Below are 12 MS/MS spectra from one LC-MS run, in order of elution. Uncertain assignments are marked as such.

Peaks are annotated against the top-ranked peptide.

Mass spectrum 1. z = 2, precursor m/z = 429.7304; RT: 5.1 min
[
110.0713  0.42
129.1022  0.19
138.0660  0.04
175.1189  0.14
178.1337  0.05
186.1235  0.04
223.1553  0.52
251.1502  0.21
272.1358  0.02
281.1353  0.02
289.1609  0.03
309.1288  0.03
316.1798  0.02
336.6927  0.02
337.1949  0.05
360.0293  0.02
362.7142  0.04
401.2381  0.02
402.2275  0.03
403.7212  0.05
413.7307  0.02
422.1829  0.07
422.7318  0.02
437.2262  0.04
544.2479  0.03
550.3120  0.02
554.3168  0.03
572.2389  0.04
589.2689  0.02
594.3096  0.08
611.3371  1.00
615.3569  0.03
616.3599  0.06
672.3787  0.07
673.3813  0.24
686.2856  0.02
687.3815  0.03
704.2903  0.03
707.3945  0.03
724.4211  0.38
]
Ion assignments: none
Call: unidentified
Observed mass: 857.446 Da

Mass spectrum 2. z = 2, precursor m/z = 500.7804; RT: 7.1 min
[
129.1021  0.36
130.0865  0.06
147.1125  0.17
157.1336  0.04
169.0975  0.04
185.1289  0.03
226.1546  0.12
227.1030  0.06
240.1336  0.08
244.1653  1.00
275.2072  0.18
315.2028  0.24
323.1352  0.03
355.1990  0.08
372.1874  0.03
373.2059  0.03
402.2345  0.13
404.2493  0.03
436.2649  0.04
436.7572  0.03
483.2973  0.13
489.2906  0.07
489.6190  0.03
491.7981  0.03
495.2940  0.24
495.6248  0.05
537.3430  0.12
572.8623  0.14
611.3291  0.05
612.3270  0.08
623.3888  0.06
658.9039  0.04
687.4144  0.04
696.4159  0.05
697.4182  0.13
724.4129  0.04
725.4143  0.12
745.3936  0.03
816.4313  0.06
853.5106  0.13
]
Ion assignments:
y1: 147.1125
y2: 244.1653
y7: 745.3936
y8: 816.4313
b2: 185.1289
y1-H2O: 129.1021
y1-NH3: 130.0865
y2-H2O: 226.1546
a2: 157.1336
Call: ALANSSGRPK (more likely than not, 70%)
Observed mass: 999.546 Da

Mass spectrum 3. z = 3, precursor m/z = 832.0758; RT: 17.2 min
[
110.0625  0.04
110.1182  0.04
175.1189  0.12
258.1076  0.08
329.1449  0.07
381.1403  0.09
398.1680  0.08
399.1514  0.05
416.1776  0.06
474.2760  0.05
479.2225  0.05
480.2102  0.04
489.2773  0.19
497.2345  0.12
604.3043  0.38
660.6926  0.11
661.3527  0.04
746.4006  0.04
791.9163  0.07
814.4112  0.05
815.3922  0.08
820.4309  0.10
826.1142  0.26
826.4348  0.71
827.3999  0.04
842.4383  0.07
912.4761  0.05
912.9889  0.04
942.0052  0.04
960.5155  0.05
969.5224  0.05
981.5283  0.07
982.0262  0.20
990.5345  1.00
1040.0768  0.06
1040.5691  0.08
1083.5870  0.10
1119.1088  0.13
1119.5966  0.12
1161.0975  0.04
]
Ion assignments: none
Call: no reliable match
Observed mass: 2493.206 Da

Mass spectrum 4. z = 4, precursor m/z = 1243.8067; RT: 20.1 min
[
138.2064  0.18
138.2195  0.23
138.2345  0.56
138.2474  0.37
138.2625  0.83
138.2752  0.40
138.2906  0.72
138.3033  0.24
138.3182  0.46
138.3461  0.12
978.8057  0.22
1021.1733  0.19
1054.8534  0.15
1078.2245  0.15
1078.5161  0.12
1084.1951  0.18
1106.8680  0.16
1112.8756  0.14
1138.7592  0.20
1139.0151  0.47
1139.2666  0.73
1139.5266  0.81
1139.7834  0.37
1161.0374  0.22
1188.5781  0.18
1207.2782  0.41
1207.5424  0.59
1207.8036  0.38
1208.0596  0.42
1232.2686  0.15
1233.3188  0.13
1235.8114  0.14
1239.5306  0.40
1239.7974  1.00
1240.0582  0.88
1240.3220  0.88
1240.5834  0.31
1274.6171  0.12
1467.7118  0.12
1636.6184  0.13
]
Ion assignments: none
Call: none found
Observed mass: 4971.198 Da

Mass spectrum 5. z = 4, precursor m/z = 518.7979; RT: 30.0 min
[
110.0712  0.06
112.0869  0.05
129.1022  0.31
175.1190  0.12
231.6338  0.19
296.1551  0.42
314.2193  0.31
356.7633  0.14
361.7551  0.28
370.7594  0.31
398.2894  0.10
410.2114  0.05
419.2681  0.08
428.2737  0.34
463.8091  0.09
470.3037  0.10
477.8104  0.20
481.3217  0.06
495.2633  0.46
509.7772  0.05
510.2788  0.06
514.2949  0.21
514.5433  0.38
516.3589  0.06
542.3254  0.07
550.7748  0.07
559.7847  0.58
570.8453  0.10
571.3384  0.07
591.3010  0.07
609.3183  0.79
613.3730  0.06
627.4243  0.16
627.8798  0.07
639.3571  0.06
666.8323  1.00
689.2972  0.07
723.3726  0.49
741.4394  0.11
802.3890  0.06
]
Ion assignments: none
Call: none found
Observed mass: 2071.162 Da

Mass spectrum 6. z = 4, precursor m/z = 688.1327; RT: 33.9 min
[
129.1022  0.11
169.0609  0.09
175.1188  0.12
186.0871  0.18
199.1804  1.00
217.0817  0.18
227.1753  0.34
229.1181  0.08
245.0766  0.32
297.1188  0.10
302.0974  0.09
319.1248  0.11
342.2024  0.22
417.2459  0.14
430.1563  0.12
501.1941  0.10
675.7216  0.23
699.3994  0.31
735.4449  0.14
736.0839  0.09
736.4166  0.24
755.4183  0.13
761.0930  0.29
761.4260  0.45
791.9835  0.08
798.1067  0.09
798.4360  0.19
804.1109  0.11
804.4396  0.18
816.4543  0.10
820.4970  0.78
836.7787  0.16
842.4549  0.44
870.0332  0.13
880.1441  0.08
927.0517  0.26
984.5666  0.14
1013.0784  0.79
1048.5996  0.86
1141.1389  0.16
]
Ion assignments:
y1: 175.1188
y3: 417.2459
b2: 229.1181
b3: 342.2024
Call: DILDENTRLPALVAASAEK(+42.01)LLGLER (less likely, 25%)
Observed mass: 2748.502 Da

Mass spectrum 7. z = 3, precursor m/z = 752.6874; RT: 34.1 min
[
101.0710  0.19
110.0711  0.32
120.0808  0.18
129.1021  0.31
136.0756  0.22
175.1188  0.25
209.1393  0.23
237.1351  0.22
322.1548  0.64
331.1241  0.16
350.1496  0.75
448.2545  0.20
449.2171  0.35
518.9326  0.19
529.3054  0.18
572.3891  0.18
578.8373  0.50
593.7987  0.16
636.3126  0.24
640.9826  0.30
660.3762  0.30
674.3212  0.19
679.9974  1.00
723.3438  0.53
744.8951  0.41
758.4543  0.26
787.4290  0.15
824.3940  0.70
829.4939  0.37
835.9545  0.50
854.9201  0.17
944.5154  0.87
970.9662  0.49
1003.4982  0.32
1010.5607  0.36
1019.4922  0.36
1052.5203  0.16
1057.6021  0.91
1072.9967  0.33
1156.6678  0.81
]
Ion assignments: none
Call: none found
Observed mass: 2255.040 Da

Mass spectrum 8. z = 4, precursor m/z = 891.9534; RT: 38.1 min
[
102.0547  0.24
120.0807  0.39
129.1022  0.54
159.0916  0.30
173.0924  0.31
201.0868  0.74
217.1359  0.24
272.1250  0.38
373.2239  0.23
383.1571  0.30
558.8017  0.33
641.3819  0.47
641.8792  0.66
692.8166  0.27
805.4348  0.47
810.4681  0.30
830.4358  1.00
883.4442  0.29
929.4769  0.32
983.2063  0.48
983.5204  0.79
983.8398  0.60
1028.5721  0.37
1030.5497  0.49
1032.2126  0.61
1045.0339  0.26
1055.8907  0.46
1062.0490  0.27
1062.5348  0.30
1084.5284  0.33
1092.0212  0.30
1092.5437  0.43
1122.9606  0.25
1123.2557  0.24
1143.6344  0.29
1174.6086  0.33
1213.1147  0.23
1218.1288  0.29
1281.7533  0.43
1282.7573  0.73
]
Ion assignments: none
Call: not identified
Observed mass: 3563.784 Da

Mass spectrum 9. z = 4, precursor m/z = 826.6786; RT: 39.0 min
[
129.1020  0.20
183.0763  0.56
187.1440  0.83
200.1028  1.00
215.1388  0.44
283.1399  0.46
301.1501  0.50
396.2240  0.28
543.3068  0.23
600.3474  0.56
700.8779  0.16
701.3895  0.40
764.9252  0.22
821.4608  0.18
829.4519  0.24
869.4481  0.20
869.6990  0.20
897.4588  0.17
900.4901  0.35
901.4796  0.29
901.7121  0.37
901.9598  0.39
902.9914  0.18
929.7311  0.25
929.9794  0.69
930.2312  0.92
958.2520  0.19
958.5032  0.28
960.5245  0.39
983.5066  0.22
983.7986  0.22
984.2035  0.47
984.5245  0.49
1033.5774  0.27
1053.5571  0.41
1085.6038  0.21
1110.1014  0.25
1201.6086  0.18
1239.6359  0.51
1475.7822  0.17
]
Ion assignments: none
Call: unknown
Observed mass: 3302.685 Da

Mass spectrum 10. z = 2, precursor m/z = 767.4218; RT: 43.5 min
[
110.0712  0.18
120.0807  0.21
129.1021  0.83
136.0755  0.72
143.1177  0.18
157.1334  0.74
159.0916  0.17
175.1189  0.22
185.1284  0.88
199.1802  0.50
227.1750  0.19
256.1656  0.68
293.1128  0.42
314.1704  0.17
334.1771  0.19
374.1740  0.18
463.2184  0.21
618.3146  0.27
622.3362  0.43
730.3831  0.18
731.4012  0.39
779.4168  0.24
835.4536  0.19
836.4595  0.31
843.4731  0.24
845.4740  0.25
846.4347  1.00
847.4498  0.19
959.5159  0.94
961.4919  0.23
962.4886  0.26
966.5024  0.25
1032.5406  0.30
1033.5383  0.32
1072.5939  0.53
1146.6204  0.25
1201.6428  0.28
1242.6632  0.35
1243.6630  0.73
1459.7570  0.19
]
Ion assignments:
y1: 175.1189
b2: 334.1771
b8: 961.4919
a1: 143.1177
immonium Y: 136.0755
b8 13C: 962.4886
Call: K(+42.01)YIEKDAALERR (less likely, 35%) or KYIEK(+42.01)DAALERR (less likely, 10%)
These differ only in where the modification sits.
Observed mass: 1532.829 Da

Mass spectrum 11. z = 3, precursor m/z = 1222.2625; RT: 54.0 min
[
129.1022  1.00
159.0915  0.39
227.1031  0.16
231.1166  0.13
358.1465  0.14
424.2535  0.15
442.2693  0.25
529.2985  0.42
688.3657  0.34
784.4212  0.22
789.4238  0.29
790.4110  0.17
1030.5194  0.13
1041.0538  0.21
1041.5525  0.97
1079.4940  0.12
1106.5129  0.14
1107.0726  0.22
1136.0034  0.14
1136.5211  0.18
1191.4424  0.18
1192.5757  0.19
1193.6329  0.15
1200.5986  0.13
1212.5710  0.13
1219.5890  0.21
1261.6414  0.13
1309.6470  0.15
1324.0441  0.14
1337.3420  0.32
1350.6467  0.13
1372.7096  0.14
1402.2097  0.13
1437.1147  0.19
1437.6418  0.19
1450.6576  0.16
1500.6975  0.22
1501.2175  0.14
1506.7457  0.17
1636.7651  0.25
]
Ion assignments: none
Call: unknown
Observed mass: 3663.766 Da

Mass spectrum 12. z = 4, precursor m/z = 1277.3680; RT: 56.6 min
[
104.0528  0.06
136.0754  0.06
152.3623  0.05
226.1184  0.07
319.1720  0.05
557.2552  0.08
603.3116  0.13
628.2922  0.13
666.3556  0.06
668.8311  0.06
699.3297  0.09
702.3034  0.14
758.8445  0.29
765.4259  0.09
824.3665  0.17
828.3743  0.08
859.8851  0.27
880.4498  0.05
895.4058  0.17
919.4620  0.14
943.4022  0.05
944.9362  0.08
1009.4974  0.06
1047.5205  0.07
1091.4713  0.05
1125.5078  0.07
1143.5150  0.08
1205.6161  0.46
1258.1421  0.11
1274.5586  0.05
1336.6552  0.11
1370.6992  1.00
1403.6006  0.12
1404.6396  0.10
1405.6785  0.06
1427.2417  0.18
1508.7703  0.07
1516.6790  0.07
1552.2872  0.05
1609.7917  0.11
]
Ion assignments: none
Call: unknown
Observed mass: 5105.443 Da

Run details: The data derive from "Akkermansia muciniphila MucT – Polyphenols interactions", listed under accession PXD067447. The sample was taken from Akkermansia muciniphila ATCC BAA-835. Conditions of this sample: strain: MucT (ATCC BAA-835); material: cells; medium: basal medium; treatment: vehicle control; time: 12 h. The proteins underwent trypsin digestion. Fragmentation was carried out by HCD, with Orbitrap Exploris 480 as the instrument.